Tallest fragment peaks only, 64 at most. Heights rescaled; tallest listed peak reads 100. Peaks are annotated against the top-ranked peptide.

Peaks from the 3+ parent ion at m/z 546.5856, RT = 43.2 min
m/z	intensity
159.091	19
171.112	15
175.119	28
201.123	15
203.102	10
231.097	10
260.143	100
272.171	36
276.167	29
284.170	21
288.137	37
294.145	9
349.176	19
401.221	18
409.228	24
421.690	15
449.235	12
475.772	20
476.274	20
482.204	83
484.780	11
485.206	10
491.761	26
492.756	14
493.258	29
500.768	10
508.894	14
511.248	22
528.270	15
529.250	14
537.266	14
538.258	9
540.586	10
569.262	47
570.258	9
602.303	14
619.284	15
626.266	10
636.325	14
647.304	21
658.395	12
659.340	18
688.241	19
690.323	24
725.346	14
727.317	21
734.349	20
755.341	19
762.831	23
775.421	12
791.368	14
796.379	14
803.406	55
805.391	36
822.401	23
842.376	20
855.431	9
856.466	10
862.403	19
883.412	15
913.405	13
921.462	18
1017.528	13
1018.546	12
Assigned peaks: imm W = 159.091; y1 = 175.119; y2 = 272.171; y3 = 409.228; y6 2+ = 421.690; y12 3+ = 508.894; prec-H2O 3+ = 540.586; y4 = 569.262; b5 = 626.266; y10 2+ = 647.304; b6 = 725.346; y11 2+ = 727.317; y5 = 755.341; y12 2+ = 762.831; b7 = 796.379; y6 = 842.376; b8 = 883.412; y7 = 913.405
Plausible peptides:
* LAC[+57.0215]H[+57.0215]SVASWC[+57.0215]HPR - fair

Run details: Sampled organism(s): Arabidopsis thaliana. The proteins underwent trypsin digestion.